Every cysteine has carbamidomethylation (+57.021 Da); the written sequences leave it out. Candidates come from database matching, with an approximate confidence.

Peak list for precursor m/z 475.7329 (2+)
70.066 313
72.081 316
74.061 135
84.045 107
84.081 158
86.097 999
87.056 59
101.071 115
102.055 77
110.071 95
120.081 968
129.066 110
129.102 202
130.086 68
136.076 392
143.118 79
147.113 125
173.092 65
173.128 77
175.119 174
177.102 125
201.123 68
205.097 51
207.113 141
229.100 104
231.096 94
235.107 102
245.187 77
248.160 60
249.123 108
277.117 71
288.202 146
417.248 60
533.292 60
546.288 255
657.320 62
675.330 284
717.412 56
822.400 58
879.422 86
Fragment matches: 175.12 (y1), 288.20 (y2), 417.25 (y3), 546.29 (y4), 675.33 (y5), 822.40 (y6), 879.42 (y7), 129.07 (b2), 657.32 (y5-H2O), 101.07 (a2), 177.10 (internal GF-CO), 205.10 (internal GF), 249.12 (internal FE-CO), 277.12 (internal FE), 84.05 (E-H2O immonium), 86.10 (L/I immonium), 102.06 (E immonium), 120.08 (F immonium)
Rank 1: AGFEEELR, almost certain
Molecular formula: C41H63N11O15
Calculated monoisotopic mass: 949.4505 Da
Error: +0.8 ppm
Explained intensity: 58%
Cleavages seen: 7 of 7
From protein: Spindle pole protein (GL50803_0021444, A8BED1)
Protein positions: 557-564
Taxon: Giardia intestinalis
Observed mass: 949.451 Da
Peptide ends: one end was not made by the enzyme

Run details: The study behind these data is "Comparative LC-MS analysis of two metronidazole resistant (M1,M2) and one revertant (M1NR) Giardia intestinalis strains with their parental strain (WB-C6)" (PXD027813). Organism(s): Giardia lamblia ATCC 50803. The sample: material: trophozoite cells; medium: TYI-S-33; strain: WB-C6; genotype: parental, metronidazole sensitive. Proteins were cut into peptides with trypsin. Fragmentation: HCD; instrument: Q Exactive Plus.